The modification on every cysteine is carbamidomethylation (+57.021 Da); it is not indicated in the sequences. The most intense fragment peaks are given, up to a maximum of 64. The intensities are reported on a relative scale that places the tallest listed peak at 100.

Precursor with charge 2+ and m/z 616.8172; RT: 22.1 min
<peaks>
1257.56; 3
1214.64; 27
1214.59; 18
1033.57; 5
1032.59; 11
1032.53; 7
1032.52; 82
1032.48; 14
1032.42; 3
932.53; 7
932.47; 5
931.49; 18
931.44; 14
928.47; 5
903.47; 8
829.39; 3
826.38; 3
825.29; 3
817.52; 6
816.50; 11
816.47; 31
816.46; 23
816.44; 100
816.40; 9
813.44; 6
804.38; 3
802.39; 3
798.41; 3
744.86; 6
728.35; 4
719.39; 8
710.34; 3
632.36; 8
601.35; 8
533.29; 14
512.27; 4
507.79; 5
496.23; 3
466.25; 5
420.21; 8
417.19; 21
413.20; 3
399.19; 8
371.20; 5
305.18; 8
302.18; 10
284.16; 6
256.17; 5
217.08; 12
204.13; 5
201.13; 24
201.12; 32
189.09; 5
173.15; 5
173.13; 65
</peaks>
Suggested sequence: SLTDPSVLDTGK (0.99)
PTMs: none; Formula: C52H89N13O21; Share of listed intensity explained: 61%; Bond coverage: 9 of 11; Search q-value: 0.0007
Ions assigned:
<peaks>
1257.56; 3 = unassigned
1214.64; 27 = unassigned
1214.59; 18 = unassigned
1033.57; 5 = unassigned
1032.59; 11 = unassigned
1032.53; 7 = unassigned
1032.52; 82 = y10
1032.48; 14 = unassigned
1032.42; 3 = unassigned
932.53; 7 = unassigned
932.47; 5 = unassigned
931.49; 18 = y9
931.44; 14 = unassigned
928.47; 5 = b9
903.47; 8 = unassigned
829.39; 3 = unassigned
826.38; 3 = unassigned
825.29; 3 = unassigned
817.52; 6 = unassigned
816.50; 11 = unassigned
816.47; 31 = unassigned
816.46; 23 = unassigned
816.44; 100 = y8
816.40; 9 = unassigned
813.44; 6 = b8
804.38; 3 = unassigned
802.39; 3 = unassigned
798.41; 3 = y8-H2O
744.86; 6 = unassigned
728.35; 4 = unassigned
719.39; 8 = y7
710.34; 3 = unassigned
632.36; 8 = y6
601.35; 8 = unassigned
533.29; 14 = y5
512.27; 4 = internal-PSVLD
507.79; 5 = unassigned
496.23; 3 = b5-H2O
466.25; 5 = y9++
420.21; 8 = y4
417.19; 21 = b4
413.20; 3 = unassigned
399.19; 8 = b4-H2O
371.20; 5 = unassigned
305.18; 8 = y3
302.18; 10 = b3
284.16; 6 = b3-H2O
256.17; 5 = unassigned
217.08; 12 = internal-TD
204.13; 5 = y2
201.13; 24 = unassigned
201.12; 32 = b2
189.09; 5 = internal-TD-CO
173.15; 5 = unassigned
173.13; 65 = a2
</peaks>

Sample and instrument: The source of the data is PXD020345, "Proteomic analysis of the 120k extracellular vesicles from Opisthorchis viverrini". Source organism: Opisthorchis viverrini. Vesicles from adult fluke culture medium purified by ultracentrifugation and an iodixanol gradient; trypsin shaving, sonication cargo release, Triton/SDS membrane solubilisation; in-gel digestion (5 slices); Eksigent nanoLC C18, TripleTOF 6600, positive mode, information-dependent acquisition. The proteins were cleaved with trypsin. Note that the instrument was TripleTOF 6600.